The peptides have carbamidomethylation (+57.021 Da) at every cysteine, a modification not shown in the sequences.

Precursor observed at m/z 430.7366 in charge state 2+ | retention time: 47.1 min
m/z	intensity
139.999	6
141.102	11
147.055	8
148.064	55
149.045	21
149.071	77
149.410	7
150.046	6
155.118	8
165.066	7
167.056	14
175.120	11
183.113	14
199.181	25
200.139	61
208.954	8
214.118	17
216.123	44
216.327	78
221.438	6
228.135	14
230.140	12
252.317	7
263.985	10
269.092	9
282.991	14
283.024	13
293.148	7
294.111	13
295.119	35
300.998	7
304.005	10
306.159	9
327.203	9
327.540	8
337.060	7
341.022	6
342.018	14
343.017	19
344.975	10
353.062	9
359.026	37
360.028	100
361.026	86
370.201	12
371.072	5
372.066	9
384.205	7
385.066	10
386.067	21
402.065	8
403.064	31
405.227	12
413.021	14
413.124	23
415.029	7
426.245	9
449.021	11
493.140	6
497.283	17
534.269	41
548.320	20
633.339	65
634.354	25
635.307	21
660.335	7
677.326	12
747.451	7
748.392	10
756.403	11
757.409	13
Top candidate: NLVEVMR [almost certain, 98%]
Monoisotopic mass: 859.4586 Da | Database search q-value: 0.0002 | Protein match: Sorting and assembly machinery component 50 homolog B (samm50b, Q5U3I0)
Fragment annotation:
ion	m/z
y1	175.120
a2	200.139
b2	228.135
y2	306.159
b3	327.203
y3	405.227
y4	534.269
y5	633.339

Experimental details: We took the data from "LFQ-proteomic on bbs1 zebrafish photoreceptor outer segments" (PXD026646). The biological material was derived from Danio rerio. Conditions of this sample: material: photoreceptor outer segments (retina); genotype: bbs1 knockout; time: adult, 5 months; extract: sucrose gradient enriched outer segments. Enzyme: trypsin. MS2 spectra: HCD, acquired on Q Exactive HF.